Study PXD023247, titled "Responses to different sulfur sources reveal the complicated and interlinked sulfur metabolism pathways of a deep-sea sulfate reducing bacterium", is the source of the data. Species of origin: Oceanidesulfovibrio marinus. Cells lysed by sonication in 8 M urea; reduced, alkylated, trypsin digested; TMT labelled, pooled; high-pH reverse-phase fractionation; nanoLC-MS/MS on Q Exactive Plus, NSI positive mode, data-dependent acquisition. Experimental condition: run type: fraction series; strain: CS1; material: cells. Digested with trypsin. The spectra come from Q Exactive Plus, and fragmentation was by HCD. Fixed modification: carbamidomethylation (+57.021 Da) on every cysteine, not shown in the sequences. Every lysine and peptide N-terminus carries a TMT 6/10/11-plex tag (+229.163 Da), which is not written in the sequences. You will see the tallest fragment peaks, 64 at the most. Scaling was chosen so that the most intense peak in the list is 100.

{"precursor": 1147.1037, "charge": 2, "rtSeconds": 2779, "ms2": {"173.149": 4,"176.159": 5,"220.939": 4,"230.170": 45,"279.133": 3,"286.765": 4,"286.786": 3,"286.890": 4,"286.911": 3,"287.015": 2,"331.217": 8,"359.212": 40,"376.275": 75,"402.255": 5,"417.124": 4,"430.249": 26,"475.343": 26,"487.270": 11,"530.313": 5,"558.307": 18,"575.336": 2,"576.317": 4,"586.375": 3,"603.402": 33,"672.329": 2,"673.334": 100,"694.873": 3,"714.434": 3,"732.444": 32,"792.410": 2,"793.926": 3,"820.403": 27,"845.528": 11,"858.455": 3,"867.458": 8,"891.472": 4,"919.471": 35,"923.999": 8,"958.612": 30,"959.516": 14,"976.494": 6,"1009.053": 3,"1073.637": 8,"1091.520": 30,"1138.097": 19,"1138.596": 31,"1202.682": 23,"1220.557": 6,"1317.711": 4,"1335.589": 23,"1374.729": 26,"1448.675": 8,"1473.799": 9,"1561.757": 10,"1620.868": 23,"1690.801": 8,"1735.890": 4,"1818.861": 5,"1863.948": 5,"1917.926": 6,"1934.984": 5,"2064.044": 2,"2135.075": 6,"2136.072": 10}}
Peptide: EAGADFVGDEDLIEQVK
Est. probability: 0.99
Molecular formula: C95[13C]8H163N21[15N]2O35 | Calculated mass: 2292.1891 Da | Precursor mass error: +1.6 ppm | Cleavages seen: 16 of 16 | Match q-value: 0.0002 | Residues whose order the peaks leave open: none
Identified fragments:
y_1 376.275
y_2 475.343
y_3 603.402
y_4 732.444
y_5 845.528
y_6 958.612
y_7 1073.637
y_8 1202.682
y_9 1317.711
y_10 1374.729
y_11 1473.799
y_12 1620.868
y_13 1735.890
y_15 1863.948
y_16 1934.984
b_1 359.212
b_2 430.249
b_3 487.270
b_4 558.307
b_5 673.334
b_6 820.403
b_7 919.471
b_8 976.494
b_9 1091.520
b_10 1220.557
b_11 1335.589
b_12 1448.675
b_13 1561.757
b_14 1690.801
b_15 1818.861
b_16 1917.926
y_3-NH3 586.375
y_4-H2O 714.434
a_1 331.217
a_2 402.255
a_4 530.313
a_6 792.410
a_7 891.472
p-H2O 2+ 1138.097
p-NH3 2+ 1138.596
internal GDED 417.124
intact tag 230.170